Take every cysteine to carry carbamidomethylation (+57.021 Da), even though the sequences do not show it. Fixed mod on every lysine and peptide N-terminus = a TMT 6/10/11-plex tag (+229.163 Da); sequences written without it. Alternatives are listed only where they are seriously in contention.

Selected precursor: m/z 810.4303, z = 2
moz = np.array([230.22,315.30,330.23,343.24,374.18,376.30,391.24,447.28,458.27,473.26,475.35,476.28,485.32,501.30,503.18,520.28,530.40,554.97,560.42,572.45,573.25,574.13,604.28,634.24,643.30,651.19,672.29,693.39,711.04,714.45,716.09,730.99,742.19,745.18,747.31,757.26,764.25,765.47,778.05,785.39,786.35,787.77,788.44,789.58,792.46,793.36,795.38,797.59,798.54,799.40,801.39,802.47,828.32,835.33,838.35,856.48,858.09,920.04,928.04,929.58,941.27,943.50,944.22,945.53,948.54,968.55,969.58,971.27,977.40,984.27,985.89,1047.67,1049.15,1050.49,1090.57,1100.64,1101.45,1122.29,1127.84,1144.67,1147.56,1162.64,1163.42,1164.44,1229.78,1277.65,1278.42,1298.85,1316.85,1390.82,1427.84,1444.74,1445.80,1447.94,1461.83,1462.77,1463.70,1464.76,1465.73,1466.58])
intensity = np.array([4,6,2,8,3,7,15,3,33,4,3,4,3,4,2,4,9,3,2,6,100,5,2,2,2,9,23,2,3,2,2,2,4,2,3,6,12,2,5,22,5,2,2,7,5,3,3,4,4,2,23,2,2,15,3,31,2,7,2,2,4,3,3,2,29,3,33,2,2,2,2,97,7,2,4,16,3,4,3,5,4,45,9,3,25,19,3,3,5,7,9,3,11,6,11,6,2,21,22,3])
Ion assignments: 391.24 -> y3, 520.28 -> y4, 651.19 -> y5, 764.25 -> y6, 835.33 -> y7, 948.54 -> y8, 1047.67 -> y9, 1162.64 -> y10, 1277.65 -> y11, 343.24 -> b1, 458.27 -> b2, 573.25 -> b3, 672.29 -> b4, 785.39 -> b5, 856.48 -> b6, 969.58 -> b7, 1100.64 -> b8, 1229.78 -> b9, 1316.85 -> b10, 1445.80 -> b11, 503.18 -> y4-NH3, 634.24 -> y5-NH3, 747.31 -> y6-NH3, 1144.67 -> y10-H2O, 1427.84 -> b11-H2O, 315.30 -> a1, 801.39 -> parent-H2O 2+, 574.13 -> b3 13C, 786.35 -> b5 13C, 1101.45 -> b8 13C
Best hit: LDDVLALMESER (very strong)
Calculated monoisotopic mass: 1618.8439 Da; Matched intensity: 68%; Bonds covered: 11 of 11; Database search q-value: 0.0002; Protein match: 40S ribosomal protein S28 (PAPYR_5970, A0ABQ8UGA9); Location: 55-66; Species: Paratrimastix pyriformis; Residues the ladder does not order: none

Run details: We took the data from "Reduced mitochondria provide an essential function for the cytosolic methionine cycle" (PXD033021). The sample derives from Paratrimastix pyriformis. The study maps the subcellular proteome of the free-living anaerobic flagellate Paratrimastix pyriformis, which has reduced mitochondria, using LOPIT. Differential centrifugation fractions were TMT-labelled, pooled into one multiplex and split into high-pH reversed-phase fractions, to assign proteins to organelles including those of one-carbon folate metabolism. The sample: material: cells; tmt channels: differential centrifugation subcellular fractions (LOPIT). Proteins were digested with trypsin. Data were collected with CID fragmentation on Orbitrap Fusion. Fragments were measured at unit resolution, so match them within 0.5 m/z.